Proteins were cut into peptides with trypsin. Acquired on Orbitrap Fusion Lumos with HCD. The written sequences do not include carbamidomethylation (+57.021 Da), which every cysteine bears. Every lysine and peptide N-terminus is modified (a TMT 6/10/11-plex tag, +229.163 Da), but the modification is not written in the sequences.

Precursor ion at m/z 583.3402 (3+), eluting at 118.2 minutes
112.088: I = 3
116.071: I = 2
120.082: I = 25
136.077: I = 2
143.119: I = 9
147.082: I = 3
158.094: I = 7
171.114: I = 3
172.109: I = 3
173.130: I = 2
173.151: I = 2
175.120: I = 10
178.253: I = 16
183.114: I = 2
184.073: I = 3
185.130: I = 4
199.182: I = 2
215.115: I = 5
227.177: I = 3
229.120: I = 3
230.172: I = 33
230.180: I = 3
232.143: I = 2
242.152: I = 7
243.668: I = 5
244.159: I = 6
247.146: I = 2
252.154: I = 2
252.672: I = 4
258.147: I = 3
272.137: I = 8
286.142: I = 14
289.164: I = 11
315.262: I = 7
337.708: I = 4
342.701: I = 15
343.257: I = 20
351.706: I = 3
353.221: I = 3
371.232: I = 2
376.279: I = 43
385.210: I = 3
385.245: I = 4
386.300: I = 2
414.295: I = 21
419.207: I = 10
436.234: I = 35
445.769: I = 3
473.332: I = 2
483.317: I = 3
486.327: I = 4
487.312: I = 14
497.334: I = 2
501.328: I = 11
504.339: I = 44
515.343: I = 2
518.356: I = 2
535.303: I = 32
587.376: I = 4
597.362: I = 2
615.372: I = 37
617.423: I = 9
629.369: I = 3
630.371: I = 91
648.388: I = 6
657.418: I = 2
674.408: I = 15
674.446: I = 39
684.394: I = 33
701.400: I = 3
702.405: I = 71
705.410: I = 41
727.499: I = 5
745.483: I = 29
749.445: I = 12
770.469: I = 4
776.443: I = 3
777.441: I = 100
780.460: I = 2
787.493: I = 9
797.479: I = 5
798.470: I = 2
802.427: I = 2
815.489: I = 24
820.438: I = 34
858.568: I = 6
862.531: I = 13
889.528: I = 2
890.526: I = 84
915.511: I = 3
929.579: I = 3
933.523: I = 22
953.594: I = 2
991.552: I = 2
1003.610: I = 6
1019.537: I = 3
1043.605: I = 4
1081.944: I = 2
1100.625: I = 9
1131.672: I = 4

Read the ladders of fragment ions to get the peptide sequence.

Given a precursor m/z of 583.3402 and a charge of 3+, the neutral mass equals 1746.999 Da.

y series from the C-terminal end, starting value H2O + H+ (19.018):
y1 175.120: +156.102 = R
y2 232.143: +57.023 = G
y3 289.164: +57.021 = G
y4 436.234: +147.070 = F
y5 535.303: +99.069 = V
y6 648.388: +113.085 = L/I
y7 705.410: +57.022 = G
y8 820.438: +115.028 = D
y9 933.523: +113.085 = L/I
Gap between the last y ion and the whole peptide (MH+): 814.48 = an open gap

Here is the b series, read from the N-terminus and starting from a proton (1.007):
b1 343.257: +342.250 = L/I with the terminal +229.16
b2 414.295: +71.038 = A
b3 501.328: +87.033 = S
b4 615.372: +114.044 = N
b5 702.405: +87.033 = S
b6 815.489: +113.084 = L/I
b8 1043.605: +228.116 = a mass that would fit D + L/I, or E + V
b9 1100.625: +57.020 = G

The peptide comes out as LASNSLLDGLVFGGR, calculated mass 1746.983 Da. Telling L from I takes more than these masses.

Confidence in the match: 99%
Assigned peaks:
Imm-R-NH3	112.088
Imm-F	120.082
int(GL-CO)	143.119
y1-NH3	158.094
int(GL)	171.114
y1	175.120
int(LL-CO)	199.182
y2-NH3	215.115
int(LL)	227.177
int(LD)	229.120
tag ion	230.172
y2	232.143
int(VF)	247.146
y3-NH3	272.137
int(LDG)	286.142
y3	289.164
a1	315.262
b1	343.257
int(DGLV)	385.210
a2	386.300
b2	414.295
y4-NH3	419.207
y4	436.234
a3	473.332
b3-H2O	483.317
b3	501.328
y5	535.303
a4	587.376
b4-H2O	597.362
b4	615.372
y6	648.388
a5	674.408
b5-H2O	684.394
b5	702.405
y7	705.410
a6	787.493
b6-H2O	797.479
y8-H2O	802.427
b6	815.489
y8	820.438
y9-H2O	915.511
y9	933.523
b8	1043.605
b9	1100.625